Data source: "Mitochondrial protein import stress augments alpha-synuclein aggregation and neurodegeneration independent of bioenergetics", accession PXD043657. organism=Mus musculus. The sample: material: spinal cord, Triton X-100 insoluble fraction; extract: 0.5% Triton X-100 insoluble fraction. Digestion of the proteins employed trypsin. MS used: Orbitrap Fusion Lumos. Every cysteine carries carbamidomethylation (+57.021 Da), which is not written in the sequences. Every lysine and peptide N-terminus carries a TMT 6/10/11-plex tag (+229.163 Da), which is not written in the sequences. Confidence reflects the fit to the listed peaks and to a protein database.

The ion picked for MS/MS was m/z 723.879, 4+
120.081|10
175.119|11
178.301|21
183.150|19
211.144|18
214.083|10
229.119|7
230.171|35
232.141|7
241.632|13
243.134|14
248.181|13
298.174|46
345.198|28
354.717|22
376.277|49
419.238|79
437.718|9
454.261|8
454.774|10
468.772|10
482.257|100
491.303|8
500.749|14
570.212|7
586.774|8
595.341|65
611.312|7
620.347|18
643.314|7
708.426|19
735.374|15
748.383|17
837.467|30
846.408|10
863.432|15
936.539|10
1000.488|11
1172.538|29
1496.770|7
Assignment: DHIIEVVGSSMPLIGDHQDEDK (prob. 99%)
Chemical formula: C119[13C]8H204N30[15N]2O42S
Intensity explained: 87%
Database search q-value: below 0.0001
Protein: Synapsin-1 (Syn1, O88935)
Measured neutral mass: 2891.487 Da
Annotated peaks: 482.257 [b2], 419.238 [b5^2], 595.341 [b3], 376.277 [y1], 298.174 [b3^2], 230.171 [intact tag], 837.467 [b5], 1172.538 [y8], 345.198 [b1], 354.717 [b4^2], 183.150 [int PL-CO], 708.426 [b4], 620.347 [y3], 211.144 [int PL], 748.383 [y11^2], 863.432 [y5], 735.374 [y4], 243.134 [int IE], 500.749 [y6^2], 241.632 [b2^2], 1000.488 [y6], 936.539 [b6], 846.408 [y5-NH3], 468.772 [b6^2], 586.774 [y8^2], 491.303 [y2], 454.261 [a2], 643.314 [y9^2], 229.119 [int EV]